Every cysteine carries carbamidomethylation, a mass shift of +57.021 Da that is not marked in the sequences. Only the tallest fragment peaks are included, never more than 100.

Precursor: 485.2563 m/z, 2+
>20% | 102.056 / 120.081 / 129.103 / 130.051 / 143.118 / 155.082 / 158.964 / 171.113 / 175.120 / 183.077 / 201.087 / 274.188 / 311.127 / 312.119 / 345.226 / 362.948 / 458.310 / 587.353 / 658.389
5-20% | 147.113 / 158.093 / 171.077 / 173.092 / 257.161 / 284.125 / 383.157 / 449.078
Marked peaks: imm E at 102.056, internal AV-CO at 143.118, a2+ at 155.082, y1-NH3+ at 158.093, internal AV at 171.113, internal AE-CO at 173.092, y1+ at 175.120, b2+ at 183.077, internal AE at 201.087, y2-NH3+ at 257.161, y2+ at 274.188, a3+ at 284.125, b3+ at 312.119, y3+ at 345.226, b4+ at 383.157, y4+ at 458.310, y5+ at 587.353, y6+ at 658.389
Top candidate: [-17.0265]-QAEAELAVR
Reliability: high
PTMs: cyclisation to pyroglutamate on the N-terminus
Chemical formula: C41H68N12O15
Theoretical neutral mass: 968.4927 Da
Explained intensity: 73%
Source protein: Plectin (PLEC, A0A9L0RSR0)
Species: Equus caballus

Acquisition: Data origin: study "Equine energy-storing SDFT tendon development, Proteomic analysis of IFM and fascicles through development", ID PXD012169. Sample organism: Equus caballus. Conditions of this sample: material: superficial digital flexor tendon interfascicular matrix; time: 0-1 month. Proteins were digested with trypsin. Source instrument: Q Exactive.